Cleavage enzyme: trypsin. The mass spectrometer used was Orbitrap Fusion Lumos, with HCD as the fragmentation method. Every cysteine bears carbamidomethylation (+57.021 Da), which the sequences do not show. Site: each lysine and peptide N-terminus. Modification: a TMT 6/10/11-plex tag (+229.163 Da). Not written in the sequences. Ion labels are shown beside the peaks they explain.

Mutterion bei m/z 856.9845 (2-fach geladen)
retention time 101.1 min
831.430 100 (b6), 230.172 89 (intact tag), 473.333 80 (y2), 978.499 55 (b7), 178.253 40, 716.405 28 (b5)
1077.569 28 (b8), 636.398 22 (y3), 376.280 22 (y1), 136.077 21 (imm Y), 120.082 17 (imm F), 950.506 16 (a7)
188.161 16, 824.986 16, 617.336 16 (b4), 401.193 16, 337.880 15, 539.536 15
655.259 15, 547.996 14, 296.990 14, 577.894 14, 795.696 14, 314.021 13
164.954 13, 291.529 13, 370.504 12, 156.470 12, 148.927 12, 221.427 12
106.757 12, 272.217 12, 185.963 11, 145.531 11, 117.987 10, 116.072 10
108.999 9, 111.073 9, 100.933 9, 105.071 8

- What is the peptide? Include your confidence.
  GGCLVDFVYPK
Reliability: 0.99

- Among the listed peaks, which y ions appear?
  y1, y2 and y3.